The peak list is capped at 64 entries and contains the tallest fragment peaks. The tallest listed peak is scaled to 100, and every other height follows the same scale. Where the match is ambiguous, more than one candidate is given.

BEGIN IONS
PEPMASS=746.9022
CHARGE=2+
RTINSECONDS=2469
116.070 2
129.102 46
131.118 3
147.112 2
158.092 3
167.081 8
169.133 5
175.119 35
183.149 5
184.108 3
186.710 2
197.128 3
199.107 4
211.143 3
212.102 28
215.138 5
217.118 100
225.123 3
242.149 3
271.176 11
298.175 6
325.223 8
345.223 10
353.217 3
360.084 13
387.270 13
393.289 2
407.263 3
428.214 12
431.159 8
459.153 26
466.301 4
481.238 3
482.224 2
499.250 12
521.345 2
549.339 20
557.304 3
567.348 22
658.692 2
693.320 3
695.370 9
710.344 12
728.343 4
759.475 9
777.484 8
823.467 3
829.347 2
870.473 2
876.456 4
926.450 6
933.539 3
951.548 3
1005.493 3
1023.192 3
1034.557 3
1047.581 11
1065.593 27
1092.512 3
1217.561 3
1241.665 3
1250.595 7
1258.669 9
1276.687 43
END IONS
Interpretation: ELKPVPISSNPNPT
Conf.: good
Mods: none
Calculated monoisotopic mass: 1491.7933 Da
Precursor error: -2.3 ppm
Matched intensity: 58%
Cleavages seen: 5 of 13
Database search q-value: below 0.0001
From protein: Calcium-binding protein 39-like (G4VB16)
Location: 346-359
Neutral mass: 1491.790 Da
Assignments: 169.133 int. PV-28 | 183.149 int. PI-28 | 184.108 int. NP-28 | 197.128 int. PV | 199.107 y2-18 | 211.143 int. PI | 212.102 int. NP | 215.138 a2 | 217.118 y2 | 225.123 b2-18 | 298.175 int. PIS | 325.223 int. KPV | 353.217 b3-18 | 407.263 int. PVPI | 428.214 y4 | 499.250 int. PISSN | 549.339 b5-18 | 567.348 b5 | 759.475 b7-18 | 777.484 b7 | 926.450 y9 | 933.539 b9-18 | 951.548 b9 | 1047.581 b10-18 | 1065.593 b10 | 1258.669 b12-18 | 1276.687 b12

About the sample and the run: Biological source: Schistosoma mansoni. Experimental condition: material: esophageal fragment of adult worm; time: adult, 45 days after mouse infection. Protein digestion was performed with trypsin. Tandem mass spectra were obtained on Q Exactive HF.